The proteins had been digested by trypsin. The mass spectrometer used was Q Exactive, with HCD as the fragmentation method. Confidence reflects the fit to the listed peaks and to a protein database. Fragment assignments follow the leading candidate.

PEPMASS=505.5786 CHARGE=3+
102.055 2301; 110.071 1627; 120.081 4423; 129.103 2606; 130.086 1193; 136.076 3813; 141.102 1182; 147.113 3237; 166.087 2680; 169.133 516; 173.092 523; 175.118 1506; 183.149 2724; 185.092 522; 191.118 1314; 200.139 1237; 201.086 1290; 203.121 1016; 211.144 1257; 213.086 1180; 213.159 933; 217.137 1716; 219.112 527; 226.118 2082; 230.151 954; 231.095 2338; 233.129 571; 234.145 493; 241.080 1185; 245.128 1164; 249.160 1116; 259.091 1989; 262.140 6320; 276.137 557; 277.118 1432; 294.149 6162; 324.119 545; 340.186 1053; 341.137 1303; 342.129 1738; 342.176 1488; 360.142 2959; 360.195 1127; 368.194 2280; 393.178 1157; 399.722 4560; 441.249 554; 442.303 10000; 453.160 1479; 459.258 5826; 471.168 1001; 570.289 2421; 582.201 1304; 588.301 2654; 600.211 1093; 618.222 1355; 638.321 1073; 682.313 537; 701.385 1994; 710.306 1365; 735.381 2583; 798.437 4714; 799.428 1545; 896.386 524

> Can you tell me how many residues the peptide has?
13 amino acid residues.

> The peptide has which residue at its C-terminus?
Lysine, symbol K.

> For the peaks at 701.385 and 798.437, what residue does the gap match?
The spacing of 97.052 matches proline (P), whose residue mass is 97.053.

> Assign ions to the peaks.
147.11,y1 +K
234.15,y2 +S
459.26,y4 +PQ
588.30,y5 +E
701.39,y6 +I
798.44,y7 +P
399.72,y7++
259.09,b2 +EE
360.14,b3 +T
618.22,b5 +EE
129.10,y1-H2O
130.09,y1-NH3
173.09,y3-NH3++
441.25,y4-H2O
570.29,y5-H2O
241.08,b2-H2O
342.13,b3-H2O
471.17,b4-H2O
600.21,b5-H2O
102.06,a1
231.10,a2
340.19,int. PIE

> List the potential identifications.
EETEEVPIEPQSK - very strong

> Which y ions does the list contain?
y1, y2, y4, y5, y6 and y7.

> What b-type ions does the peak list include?
b2, b3 and b5.

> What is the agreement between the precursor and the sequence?
Theoretical m/z = 505.5789, thus error = -0.5 ppm.